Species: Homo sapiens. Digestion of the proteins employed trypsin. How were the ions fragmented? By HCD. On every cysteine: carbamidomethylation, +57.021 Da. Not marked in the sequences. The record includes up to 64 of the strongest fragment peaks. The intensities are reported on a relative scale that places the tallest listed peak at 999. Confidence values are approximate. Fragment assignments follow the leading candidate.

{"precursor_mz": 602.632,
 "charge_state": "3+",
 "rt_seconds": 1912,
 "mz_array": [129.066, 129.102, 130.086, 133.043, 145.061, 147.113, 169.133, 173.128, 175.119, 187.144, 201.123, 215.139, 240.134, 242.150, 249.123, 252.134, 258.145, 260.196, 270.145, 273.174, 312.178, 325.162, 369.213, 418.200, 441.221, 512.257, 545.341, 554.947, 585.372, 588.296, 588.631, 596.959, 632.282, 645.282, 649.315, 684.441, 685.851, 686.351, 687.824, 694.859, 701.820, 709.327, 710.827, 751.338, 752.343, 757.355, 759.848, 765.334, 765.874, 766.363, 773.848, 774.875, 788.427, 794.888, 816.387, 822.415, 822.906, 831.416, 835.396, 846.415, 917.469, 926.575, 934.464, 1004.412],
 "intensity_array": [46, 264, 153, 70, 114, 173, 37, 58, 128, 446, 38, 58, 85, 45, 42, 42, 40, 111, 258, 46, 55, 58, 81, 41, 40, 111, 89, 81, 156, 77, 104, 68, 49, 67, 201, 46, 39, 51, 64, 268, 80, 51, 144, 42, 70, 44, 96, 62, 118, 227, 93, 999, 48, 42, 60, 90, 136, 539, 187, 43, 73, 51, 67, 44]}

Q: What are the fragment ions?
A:
| m/z | ion |
|---|---|
| 774.875 | y12²⁺ |
| 831.416 | y13²⁺ |
| 694.859 | y11²⁺ |
| 129.102 | y1-H2O |
| 766.363 | y12-NH3²⁺ |
| 147.113 | y1 |
| 130.086 | y1-NH3 |
| 822.906 | y13-NH3²⁺ |
| 765.874 | y12-H2O²⁺ |
| 145.061 | b1 |
| 260.196 | y2 |
| 773.848 | b12²⁺ |
| 822.415 | y13-H2O²⁺ |
| 545.341 | y4 |
| 240.134 | b2-H2O |
| 917.469 | y7 |
| 133.043 | immonium C(cam) |
| 596.959 | precursor-NH3³⁺ |
| 765.334 | b12-NH3²⁺ |
| 686.351 | y11-NH3²⁺ |
| 709.327 | b11²⁺ |
| 788.427 | y6 |
| 273.174 | y4²⁺ |
| 258.145 | b2 |
| 685.851 | y11-H2O²⁺ |

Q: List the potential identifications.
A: {"[+43.0058]-TLCSRVEEQDREIK": "99%"}

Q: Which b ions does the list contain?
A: b1, b2, b11 and b12.

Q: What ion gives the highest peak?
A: At m/z 774.875 the ion is y12²⁺, which denotes the last 12 residues (CSRVEEQDREIK), charge 2+.

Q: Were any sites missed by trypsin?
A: Missed cleavage count: 2; located after R5 and R11.

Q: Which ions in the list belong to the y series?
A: y1, y2, y4, y6, y7, y11, y12 and y13.